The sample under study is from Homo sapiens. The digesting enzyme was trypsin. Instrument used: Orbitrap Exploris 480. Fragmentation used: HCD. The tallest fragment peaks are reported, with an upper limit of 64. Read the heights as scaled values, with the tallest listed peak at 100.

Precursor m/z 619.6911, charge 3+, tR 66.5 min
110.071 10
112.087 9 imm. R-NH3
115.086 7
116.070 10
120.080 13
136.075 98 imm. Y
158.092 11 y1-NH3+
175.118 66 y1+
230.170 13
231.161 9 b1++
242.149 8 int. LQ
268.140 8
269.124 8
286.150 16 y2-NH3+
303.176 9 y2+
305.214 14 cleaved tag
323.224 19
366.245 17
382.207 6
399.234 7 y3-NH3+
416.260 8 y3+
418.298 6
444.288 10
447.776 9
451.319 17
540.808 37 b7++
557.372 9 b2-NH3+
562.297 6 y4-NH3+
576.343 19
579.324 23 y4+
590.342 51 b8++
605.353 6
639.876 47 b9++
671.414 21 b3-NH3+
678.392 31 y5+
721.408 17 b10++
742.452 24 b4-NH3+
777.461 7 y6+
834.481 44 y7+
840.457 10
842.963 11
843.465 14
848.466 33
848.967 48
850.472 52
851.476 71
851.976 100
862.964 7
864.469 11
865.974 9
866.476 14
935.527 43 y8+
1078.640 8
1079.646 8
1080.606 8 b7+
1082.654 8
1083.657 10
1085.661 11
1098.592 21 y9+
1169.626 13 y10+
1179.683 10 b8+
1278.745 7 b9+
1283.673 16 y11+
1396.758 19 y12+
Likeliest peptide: (+304.21)-RLNAYTGVVYLQR, firm
Mods: a TMTpro tag on the N-terminus
Formula: C78[13C]7H138N22[15N]2O22
Error: -4.2 ppm
Backbone bonds with an ion: 12 of 12
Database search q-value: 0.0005
Protein: Fibulin-2 (FBLN2, P98095)
Protein's organism: Homo sapiens
Observed mass: 1856.051 Da